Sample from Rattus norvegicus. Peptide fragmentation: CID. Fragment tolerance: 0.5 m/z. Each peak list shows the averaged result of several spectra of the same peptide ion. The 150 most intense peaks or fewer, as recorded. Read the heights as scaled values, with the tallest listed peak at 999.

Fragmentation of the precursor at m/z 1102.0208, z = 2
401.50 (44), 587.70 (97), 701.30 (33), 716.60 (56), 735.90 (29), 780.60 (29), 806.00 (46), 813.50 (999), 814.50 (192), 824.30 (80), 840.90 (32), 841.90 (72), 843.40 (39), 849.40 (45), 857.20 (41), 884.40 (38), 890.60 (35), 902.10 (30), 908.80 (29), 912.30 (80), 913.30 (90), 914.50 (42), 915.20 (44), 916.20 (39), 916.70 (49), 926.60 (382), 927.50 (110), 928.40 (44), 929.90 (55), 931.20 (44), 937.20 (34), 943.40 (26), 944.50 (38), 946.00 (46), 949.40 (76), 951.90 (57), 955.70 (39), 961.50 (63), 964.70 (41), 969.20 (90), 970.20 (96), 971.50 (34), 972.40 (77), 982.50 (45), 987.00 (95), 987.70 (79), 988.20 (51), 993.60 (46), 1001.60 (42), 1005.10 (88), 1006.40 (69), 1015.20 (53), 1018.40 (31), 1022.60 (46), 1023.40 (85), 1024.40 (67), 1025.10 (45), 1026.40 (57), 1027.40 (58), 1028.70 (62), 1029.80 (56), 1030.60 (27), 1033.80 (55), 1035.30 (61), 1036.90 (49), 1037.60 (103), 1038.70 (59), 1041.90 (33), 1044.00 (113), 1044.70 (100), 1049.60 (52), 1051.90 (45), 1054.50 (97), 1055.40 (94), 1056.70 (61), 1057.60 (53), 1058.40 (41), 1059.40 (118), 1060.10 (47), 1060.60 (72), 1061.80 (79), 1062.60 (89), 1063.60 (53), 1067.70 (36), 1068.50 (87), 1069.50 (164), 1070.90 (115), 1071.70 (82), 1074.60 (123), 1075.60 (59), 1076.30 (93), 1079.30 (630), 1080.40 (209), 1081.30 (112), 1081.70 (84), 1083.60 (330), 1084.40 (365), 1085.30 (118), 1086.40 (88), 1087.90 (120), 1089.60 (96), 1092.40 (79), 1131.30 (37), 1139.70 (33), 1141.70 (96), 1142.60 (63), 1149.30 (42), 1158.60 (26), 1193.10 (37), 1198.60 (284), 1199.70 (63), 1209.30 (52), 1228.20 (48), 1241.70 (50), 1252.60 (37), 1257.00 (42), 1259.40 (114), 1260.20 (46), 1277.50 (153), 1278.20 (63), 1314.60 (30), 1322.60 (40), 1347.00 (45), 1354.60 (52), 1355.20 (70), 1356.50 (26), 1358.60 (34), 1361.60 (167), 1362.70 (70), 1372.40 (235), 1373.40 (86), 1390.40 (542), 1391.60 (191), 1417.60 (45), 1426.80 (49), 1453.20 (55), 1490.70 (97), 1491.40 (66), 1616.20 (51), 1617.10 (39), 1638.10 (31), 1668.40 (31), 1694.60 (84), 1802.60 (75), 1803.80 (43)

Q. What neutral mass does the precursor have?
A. Mass (neutral) 2202.027 Da, computed as (m/z − 1.00728) × 2.

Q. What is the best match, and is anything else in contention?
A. TYDEGFEYGSQLPEWLLR
Confidence: 99%

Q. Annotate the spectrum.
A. 813.50 y6 | 1390.40 b12 | 926.60 y7 | 1198.60 y10 | 1372.40 b12-H2O | 814.50 y6 13C | 1391.60 b12 13C | 1361.60 y11 | 1277.50 b11 | 1259.40 b11-H2O | 927.50 y7 13C | 1037.60 y8-NH3 | 1054.50 y8 | 1490.70 y12 | 970.20 y16++ | 1141.70 y9 | 1062.60 b9 | 1373.40 b12-H2O 13C | 1694.60 y14 | 824.30 b7-H2O | 912.30 y15++ | 1802.60 b15 | 1362.70 y11 13C | 1142.60 y9 13C | 1199.70 y10 13C | 1038.70 y8-NH3 13C | 1063.60 b9 13C | 1149.30 b10

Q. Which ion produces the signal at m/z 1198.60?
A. m/z 1198.60 is labelled y10, which refers to the last 10 residues (GSQLPEWLLR), charge 1+.

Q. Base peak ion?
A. Identity of m/z 813.50: y6 - the last 6 residues (PEWLLR), charge 1+.

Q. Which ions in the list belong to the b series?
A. b9, b10, b11, b12 and b15.

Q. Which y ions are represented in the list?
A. y6, y7, y8, y9, y10, y11, y12, y14, y15 and y16.